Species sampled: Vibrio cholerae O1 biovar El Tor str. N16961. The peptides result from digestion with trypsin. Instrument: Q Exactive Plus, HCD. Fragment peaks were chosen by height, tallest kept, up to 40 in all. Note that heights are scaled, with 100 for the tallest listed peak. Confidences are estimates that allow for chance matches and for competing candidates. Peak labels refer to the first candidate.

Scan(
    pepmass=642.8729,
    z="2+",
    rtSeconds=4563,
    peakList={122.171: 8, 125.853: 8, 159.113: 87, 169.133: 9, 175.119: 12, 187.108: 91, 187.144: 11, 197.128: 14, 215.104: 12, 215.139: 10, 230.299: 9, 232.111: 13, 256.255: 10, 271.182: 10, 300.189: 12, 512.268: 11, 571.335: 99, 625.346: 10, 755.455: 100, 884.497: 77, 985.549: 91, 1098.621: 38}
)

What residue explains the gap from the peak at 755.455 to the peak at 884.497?
With a residue mass of 129.043, glutamate (E) matches the gap of 129.042.

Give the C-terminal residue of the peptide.
R (arginine).

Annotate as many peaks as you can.
y1 +R (175.119) | y4 +PWL (571.335) | y6 +LA (755.455) | y7 +E (884.497) | y8 +T (985.549) | y9 +L (1098.621) | b2 +SV (187.108) | b3 +L (300.189) | b5-18 (512.268) | a2 (159.113) | int. LT-28 (187.144) | int. LT-18 (197.128) | int. LT (215.139)

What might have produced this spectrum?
{"SVLTELAPWLR": "very high"}

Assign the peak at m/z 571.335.
What appears at m/z 571.335 is y4, namely the last 4 residues (PWLR), charge 1+.

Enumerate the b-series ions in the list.
b2 and b3.